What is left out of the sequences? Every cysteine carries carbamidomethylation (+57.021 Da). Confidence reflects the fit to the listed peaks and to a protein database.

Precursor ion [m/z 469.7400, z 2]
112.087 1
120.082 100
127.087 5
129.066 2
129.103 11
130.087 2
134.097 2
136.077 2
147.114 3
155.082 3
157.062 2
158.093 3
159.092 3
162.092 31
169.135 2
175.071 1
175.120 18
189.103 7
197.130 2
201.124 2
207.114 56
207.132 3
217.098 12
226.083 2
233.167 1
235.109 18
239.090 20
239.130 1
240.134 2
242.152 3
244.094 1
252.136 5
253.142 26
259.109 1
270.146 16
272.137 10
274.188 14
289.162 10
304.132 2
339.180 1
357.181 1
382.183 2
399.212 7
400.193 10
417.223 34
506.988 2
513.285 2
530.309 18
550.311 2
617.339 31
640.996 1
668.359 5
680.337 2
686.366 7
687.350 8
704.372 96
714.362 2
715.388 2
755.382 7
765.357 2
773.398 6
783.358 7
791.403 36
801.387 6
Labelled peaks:
175.120  y1 +R
289.162  y2 +N
417.223  y3 +Q
530.309  y4 +L
617.339  y5 +S
704.372  y6 +S
791.403  y7 +S
235.109  b2 +FS
158.093  y1-NH3
272.137  y2-NH3
399.212  y3-H2O
400.193  y3-NH3
513.285  y4-NH3
686.366  y6-H2O
687.350  y6-NH3
773.398  y7-H2O
217.098  b2-H2O
304.132  b3-H2O
207.114  a2
157.062  internal-SS-H2O
175.071  internal-SS
201.124  internal-SL
242.152  internal-LQ
112.087  R-NH3 immonium
120.082  F immonium
Leading candidate: FSSSLQNR [99%]
Monoisotopic mass: 937.4617 Da
Precursor error: +3.9 ppm
Backbone bonds with an ion: 7 of 7
Protein's organism: Homo sapiens
Precursor neutral mass: 937.465 Da
Residues the ladder does not order: none

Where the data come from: The sample was prepared from Homo sapiens. The experiment used HCD for fragmentation.